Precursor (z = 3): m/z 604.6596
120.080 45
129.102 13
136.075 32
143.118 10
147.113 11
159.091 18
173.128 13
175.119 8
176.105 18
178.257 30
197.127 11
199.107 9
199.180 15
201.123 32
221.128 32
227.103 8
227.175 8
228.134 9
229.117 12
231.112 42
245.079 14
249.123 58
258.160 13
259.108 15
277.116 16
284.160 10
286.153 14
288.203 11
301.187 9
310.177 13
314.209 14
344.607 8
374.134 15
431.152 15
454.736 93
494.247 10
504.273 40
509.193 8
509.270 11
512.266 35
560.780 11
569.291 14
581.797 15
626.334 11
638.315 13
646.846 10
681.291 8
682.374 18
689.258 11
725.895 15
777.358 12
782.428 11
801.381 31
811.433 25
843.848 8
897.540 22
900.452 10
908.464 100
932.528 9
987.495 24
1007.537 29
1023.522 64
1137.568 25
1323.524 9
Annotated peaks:
175.119 → y1
288.203 → y2
504.273 → y4
811.433 → y7
1023.522 → y9
512.266 → y9++
1137.568 → y10
569.291 → y10++
682.374 → y12++
725.895 → y13++
782.428 → y14++
249.123 → b2
908.464 → y8-H2O
454.736 → y8-H2O++
560.780 → y10-NH3++
231.112 → b2-H2O
221.128 → a2
173.128 → internal IS-CO
199.180 → internal LL-CO
201.123 → internal IS
227.175 → internal LL
228.134 → internal LN
314.209 → internal ISL
120.080 → imm. F
Shortlist:
* FTISLLNPDGHISELR [confident]
Modified residues: none
Formula: C81H130N22O25
Precursor error: -0.4 ppm
Explained intensity: 57%
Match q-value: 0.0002
Precursor neutral mass: 1810.957 Da
Order taken from the database: F1-T2, P8-D9, G10-I12, S13-E14

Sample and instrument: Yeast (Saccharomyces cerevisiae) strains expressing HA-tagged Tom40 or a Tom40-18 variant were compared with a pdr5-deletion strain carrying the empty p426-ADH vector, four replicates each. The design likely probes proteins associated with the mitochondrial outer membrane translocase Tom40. Experimental condition: organism: Saccharomyces cerevisiae. Protease: trypsin. Fragmentation method: HCD.